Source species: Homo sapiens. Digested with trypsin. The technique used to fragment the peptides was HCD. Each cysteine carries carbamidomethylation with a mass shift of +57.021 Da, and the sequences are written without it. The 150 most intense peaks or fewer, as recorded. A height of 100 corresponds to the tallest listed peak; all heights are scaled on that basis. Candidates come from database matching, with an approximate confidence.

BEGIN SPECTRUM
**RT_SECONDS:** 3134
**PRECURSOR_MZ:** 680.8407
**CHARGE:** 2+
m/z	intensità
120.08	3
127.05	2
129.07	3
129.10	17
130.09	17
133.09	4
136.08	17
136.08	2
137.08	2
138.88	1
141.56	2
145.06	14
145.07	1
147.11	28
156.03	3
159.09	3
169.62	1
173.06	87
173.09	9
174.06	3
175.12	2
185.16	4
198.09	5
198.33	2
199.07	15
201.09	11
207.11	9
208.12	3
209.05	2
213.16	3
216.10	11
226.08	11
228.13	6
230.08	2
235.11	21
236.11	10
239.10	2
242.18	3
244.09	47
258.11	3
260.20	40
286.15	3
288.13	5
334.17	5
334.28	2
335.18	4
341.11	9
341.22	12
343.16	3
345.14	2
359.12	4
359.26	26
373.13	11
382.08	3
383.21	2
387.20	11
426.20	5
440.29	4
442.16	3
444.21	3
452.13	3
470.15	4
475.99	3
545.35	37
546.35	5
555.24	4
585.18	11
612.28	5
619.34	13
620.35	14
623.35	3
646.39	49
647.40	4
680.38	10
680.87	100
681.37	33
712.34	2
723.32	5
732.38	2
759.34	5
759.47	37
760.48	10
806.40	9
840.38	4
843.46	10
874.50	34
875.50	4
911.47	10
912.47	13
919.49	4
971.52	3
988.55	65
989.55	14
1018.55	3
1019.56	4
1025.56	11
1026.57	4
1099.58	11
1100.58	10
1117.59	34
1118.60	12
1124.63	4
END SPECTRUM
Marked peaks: y1 +K 147.11; y2 +L 260.20; y3 +V 359.26; y4 +W 545.35; y5 +T 646.39; y6 +L 759.47; y7 +D 874.50; y8 +N 988.55; y9 +E 1117.59; b2 +DG 173.06; b3 +A 244.09; b4 +E 373.13; y1-H2O 129.10; y1-NH3 130.09; y2-H2O 242.18; y8-NH3 971.52; y9-H2O 1099.58; b3-H2O 226.08; b5-NH3 470.15; b6-NH3 585.18; a2 145.06; a3 216.10; a4 345.14; internal GA 129.07; internal AE-CO 173.09; internal VL-CO 185.16; internal AE 201.09; internal VL 213.16; internal ND 230.08; internal GAE 258.11; internal WV 286.15; internal TW 288.13; internal END-H2O 341.11; internal NDL 343.16; internal END 359.12; internal TWV 387.20; internal NDLT 444.21; imm(W) 159.09; b2 M+1 174.06; y4 M+1 546.35; y5 M+1 647.40; y6 M+1 760.48; y7 M+1 875.50; y8 M+1 989.55; y9-H2O M+1 1100.58; y9 M+1 1118.60
Best candidate: DGAENDLTWVLK, confident, 99%
Mods: none
Error: -0.1 ppm
Explained intensity: 63%
Backbone bonds with an ion: 10 of 11
Protein's organism: Homo sapiens
Measured neutral mass: 1359.667 Da